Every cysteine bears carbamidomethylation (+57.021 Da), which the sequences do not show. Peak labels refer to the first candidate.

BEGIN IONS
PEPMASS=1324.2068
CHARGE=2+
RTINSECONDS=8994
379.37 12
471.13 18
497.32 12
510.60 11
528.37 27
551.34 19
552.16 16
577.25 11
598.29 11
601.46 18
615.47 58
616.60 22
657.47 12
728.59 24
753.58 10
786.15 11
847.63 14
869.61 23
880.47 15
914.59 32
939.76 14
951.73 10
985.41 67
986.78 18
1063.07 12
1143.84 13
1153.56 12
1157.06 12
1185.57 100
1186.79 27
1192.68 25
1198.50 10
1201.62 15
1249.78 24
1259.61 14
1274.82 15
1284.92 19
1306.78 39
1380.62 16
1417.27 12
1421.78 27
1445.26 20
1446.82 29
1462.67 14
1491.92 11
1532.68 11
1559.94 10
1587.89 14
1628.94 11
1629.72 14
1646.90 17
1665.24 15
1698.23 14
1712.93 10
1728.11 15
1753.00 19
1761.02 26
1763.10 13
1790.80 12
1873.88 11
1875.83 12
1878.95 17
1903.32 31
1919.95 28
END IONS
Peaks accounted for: 528.37 [y4], 615.47 [y5], 728.59 [y6], 914.59 [y8], 985.41 [y9], 1185.57 [y11], 1284.92 [y12], 1559.94 [y14], 1646.90 [y15], 1761.02 [y16], 1873.88 [y17], 1143.84 [y21++], 1462.67 [b13], 1919.95 [b18], 1628.94 [y15-H2O], 869.61 [b8-H2O], 616.60 [y5 M+1]
Hits:
1) YTPLEGLINSQFVSIAGEISPQQR [very likely]
Mods: none
Error: +12.7 ppm
Explained intensity: 40%
Protein: Iron-sulfur cluster assembly protein SufD (sufD, P77689)
Observed mass: 2646.399 Da
Residues the ladder does not order: Y1-P3, L4-L7, Q11-F12, S14-I15, G17-E18, P21-R24

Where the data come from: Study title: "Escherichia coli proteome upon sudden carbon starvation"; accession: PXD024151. The sample derives from Escherichia coli. The sample: material: cells. The digesting enzyme was trypsin. Instrument = LTQ Orbitrap Elite; fragmentation = CID. Fragments were measured at unit resolution, so match them within 0.5 m/z.